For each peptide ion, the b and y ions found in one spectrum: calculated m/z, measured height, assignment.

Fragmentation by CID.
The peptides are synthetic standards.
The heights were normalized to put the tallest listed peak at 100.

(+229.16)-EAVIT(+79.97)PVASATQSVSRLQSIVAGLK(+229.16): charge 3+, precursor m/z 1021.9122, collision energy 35
359.213	4	b1
376.276	7	y1
430.250	7	b2
458.805	2	y7 2+
489.360	2	y2
529.318	9	b3
546.381	5	y3
617.418	6	y4
642.402	6	b4
657.427	2	y10 2+
700.943	2	y11 2+
716.487	5	y5
750.477	2	y12 2+
793.993	3	y13 2+
823.416	2	b5
829.571	3	y6
858.022	3	y14 2+
908.546	6	y15 2+
916.603	5	y7
920.469	3	b6
944.065	4	y16 2+
953.995	3	b16 2+
987.581	6	y17 2+
1010.538	1	b17 2+
1044.661	2	y8
1072.634	3	y19 2+
1074.567	3	b18 2+
1090.575	2	b8
1118.083	1	b19 2+
1121.160	100	y20 2+
1157.745	3	y9
1174.625	3	b20 2+
1177.607	2	b9
1211.667	5	y21 2+
1224.159	2	b21 2+
1248.644	1	b10
1259.678	4	b22 2+
1268.209	2	y22 2+
1288.188	1	b23 2+
1313.847	2	y10
1317.743	3	y23 2+
1344.730	3	b24 2+
1353.262	3	y24 2+
1400.879	1	y11
1499.947	1	y12
1887.122	1	y16

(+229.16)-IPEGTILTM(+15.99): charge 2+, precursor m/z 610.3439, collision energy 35
267.101	53	y2
343.254	28	b1
380.185	43	y3
493.269	12	y4
569.350	15	b3
594.317	4	y5
626.371	1	b4
651.338	4	y6
727.419	13	b5
840.503	72	b6
877.434	29	y8
953.587	100	b7
1054.635	79	b8

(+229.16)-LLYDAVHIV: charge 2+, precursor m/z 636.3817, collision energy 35
343.254	1	b1
368.229	11	y3
456.338	2	b2
521.300	49	b7 2+
538.335	8	y5
577.842	100	b8 2+
619.402	1	b3
734.429	22	b4
805.466	14	b5
904.534	68	b6
929.509	1	y8
1041.593	5	b7

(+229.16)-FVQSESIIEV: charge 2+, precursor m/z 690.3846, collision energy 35
247.129	12	y2
360.213	28	y3
377.239	6	b1
473.297	6	y4
476.307	12	b2
560.329	12	y5
604.366	16	b3
776.404	3	y7
820.440	16	b5
904.462	3	y8
907.472	12	b6
1020.556	100	b7
1133.640	91	b8

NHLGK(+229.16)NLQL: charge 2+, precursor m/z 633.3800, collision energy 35
252.109	19	b2
260.160	2	y2
365.193	17	b3
390.240	2	b5 2+
422.215	2	b4
447.261	6	b6 2+
487.287	2	y4
503.803	35	b7 2+
507.829	9	y7 2+
567.833	100	b8 2+
576.359	22	y8 2+
779.473	5	b5
844.545	4	y5
893.515	3	b6
901.567	42	y6
1006.600	5	b7
1014.651	29	y7

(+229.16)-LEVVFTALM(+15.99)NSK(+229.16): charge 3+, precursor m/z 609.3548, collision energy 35
343.254	11	b1
362.697	29	y4 2+
376.276	95	y1
419.239	32	y5 2+
454.757	14	y6 2+
463.308	57	y2
472.297	5	b2
505.281	16	y7 2+
571.365	14	b3
577.351	100	y3
578.815	29	y8 2+
670.434	16	b4
677.884	3	y10 2+
724.386	56	y4
742.405	2	y11 2+
817.502	21	b5
837.470	13	y5
908.507	5	y6
918.550	17	b6
989.587	41	b7
1102.671	25	b8

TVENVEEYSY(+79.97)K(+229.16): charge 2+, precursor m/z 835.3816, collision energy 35
330.166	7	b3
376.276	82	y1
444.209	8	b4
499.725	2	y5 2+
543.277	23	b5
564.247	3	y6 2+
613.781	9	y7 2+
619.305	44	y2
670.802	27	y8 2+
672.320	24	b6
706.337	100	y3
735.324	54	y9 2+
784.858	34	y10 2+
801.362	24	b7
869.401	90	y4
964.426	21	b8
998.443	39	y5
1051.458	14	b9
1127.486	50	y6
1226.554	10	y7
1294.488	20	b10
1340.597	10	y8
1469.640	2	y9

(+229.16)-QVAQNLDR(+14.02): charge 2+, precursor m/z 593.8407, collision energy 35
189.135	32	y1
304.162	4	y2
330.177	11	y5 2+
358.229	33	b1
417.246	3	y3
457.297	23	b2
528.334	21	b3
531.289	7	y4
656.393	14	b4
659.347	5	y5
730.384	25	y6
770.436	16	b5
829.453	34	y7
883.520	12	b6
998.547	100	b7

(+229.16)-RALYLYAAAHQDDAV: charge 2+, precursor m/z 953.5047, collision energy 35
540.824	3	b7 2+
547.236	1	y5
576.342	7	b8 2+
587.280	2	y11 2+
611.861	5	b9 2+
680.390	10	b10 2+
684.295	7	y6
725.354	2	y13 2+
733.456	5	b4
744.420	5	b11 2+
755.332	7	y7
760.873	2	y14 2+
801.933	45	b12 2+
826.369	5	y8
846.540	13	b5
859.447	100	b13 2+
894.965	29	b14 2+
897.406	9	y9
1009.603	11	b6
1060.469	2	y10
1080.640	10	b7
1151.677	11	b8
1173.553	2	y11
1222.715	14	b9
1336.617	4	y12
1359.773	5	b10
1520.738	1	y14